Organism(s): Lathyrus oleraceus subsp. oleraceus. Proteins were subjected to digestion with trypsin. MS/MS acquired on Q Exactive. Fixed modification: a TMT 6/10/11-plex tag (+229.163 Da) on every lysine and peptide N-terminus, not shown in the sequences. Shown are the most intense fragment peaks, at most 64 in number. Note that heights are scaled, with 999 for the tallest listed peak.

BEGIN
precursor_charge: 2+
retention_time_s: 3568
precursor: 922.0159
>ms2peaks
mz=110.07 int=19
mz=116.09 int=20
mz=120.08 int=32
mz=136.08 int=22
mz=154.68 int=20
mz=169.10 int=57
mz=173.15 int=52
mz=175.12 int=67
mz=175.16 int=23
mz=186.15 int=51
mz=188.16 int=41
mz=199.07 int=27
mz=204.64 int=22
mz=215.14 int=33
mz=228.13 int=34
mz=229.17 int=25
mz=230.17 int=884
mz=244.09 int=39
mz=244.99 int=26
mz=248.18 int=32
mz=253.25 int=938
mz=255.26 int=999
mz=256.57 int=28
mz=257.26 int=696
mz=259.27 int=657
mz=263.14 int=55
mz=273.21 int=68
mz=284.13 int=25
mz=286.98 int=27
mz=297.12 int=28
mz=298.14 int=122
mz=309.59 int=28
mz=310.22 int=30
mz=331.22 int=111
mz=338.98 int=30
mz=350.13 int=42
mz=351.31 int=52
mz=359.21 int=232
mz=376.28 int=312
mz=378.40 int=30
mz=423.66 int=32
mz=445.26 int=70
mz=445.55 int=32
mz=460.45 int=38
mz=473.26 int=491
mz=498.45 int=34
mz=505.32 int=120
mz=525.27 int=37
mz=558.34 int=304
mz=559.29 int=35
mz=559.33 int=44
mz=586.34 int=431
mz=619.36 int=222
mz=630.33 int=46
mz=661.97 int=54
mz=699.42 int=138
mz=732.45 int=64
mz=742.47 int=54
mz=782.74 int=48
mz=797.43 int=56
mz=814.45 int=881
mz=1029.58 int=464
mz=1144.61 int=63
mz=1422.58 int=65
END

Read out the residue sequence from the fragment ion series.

A precursor at m/z 922.0159 with charge 2+ means a neutral mass of 1842.017 Da.

With water plus a proton (19.018) as the starting point, the y ladder from the C-terminus reads:
y1 376.28: +357.26 = K(+229.16)
y2 505.32: +129.04 = E
y3 619.36: +114.04 = N
y4 732.45: +113.09 = L/I
y? 1029.58: +297.13 = an unread stretch
y? 1144.61: +115.03 = D
MH+ - last y ion: 698.41 = an unread stretch

b series read N-terminus first; origin at a proton (1.007):
b1 359.21: +358.20 = E with the terminal +229.16
b2 473.26: +114.05 = N
b3 586.34: +113.08 = L/I
b4 699.42: +113.08 = L/I
b5 814.45: +115.03 = D

These singly charged ions give only part of the sequence: ENLLD<gap 297.13>LNEK. Leu and Ile weigh the same, so both are written L.

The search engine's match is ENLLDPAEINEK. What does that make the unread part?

The gap of 297.13 is PAE, calculated 297.132.
The whole peptide comes to 1842.014 Da, against 1842.017 measured.

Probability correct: 0.99
Fragment ions:
int(PA): 169.10
int(NL): 228.13
tag ion: 230.17
int(NE): 244.09
int(DPA): 284.13
int(PAE): 298.14
a1: 331.22
b1: 359.21
y1: 376.28
a2: 445.26
b2: 473.26
y2: 505.32
a3: 558.34
b3: 586.34
y3: 619.36
b4: 699.42
y4: 732.45
b5-NH3: 797.43
b5: 814.45
y7: 1029.58
y8: 1144.61